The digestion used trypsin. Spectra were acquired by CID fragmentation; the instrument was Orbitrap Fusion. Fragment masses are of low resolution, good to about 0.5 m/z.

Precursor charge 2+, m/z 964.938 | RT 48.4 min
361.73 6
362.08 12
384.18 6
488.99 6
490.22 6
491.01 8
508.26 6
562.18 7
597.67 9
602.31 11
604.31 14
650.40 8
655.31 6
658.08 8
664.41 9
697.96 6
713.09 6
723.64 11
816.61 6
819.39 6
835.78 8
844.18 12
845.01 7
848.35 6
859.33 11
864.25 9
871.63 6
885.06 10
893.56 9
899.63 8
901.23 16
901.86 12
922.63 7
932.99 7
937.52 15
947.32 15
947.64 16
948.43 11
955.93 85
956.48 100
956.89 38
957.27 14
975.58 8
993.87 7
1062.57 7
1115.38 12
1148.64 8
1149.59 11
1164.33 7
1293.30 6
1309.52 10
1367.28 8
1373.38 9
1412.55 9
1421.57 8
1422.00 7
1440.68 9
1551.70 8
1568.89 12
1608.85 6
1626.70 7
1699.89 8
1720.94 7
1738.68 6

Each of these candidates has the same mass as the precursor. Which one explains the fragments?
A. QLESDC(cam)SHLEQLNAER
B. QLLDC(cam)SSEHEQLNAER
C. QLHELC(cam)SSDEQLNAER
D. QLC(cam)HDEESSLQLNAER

C
Counting the matched b and y ions gives 8 for A, 9 for B, 11 for C and 6 for D.

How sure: 99%
Fragment ions:
ion	m/z
b3-NH3	362.08
y4	488.99
b4	508.26
y5	602.31
b5-NH3	604.31
b11++	664.41
y7	859.33
y15++	901.23
b8-H2O	937.52
precursor-H2O++	955.93
y10	1148.64
b11-H2O	1309.52
a12	1412.55
y12	1421.57
b12	1440.68
b14-NH3	1608.85